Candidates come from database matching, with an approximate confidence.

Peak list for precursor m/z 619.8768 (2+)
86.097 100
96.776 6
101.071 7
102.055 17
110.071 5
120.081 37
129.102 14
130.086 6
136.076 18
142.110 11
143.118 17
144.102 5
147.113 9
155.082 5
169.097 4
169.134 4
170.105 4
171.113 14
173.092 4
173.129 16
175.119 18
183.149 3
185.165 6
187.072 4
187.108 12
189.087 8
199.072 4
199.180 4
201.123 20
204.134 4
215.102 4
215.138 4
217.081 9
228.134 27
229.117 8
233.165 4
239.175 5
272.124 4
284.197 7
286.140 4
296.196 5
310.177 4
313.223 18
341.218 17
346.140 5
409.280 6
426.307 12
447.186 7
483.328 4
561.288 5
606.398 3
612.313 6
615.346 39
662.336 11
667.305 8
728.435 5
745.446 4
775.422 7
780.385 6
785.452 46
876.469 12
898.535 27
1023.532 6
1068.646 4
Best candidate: GLGLLGIPTLER
Chance of being right: 0.99
Lower-ranked matches: none in contention
Modifications: none; Elemental formula: C56H99N15O16; Bond coverage: 7 of 11; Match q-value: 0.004; Observed mass: 1237.739 Da
Fragment ions: L/I immonium (86.097), y(7) (785.452), y(5) (615.346), y(8) (898.535), b(3) (228.134), a(4) (313.223), y(1) (175.119), a(2) (143.118), E immonium (102.055), b(4) (341.218), b(2) (171.113), LGL internal (284.197), y(6) (728.435), y(10) (1068.646), TL internal (215.138), b(7)-H2O (606.398)

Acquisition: The peptides come from proteins digested with trypsin. Measured on Q Exactive (HCD).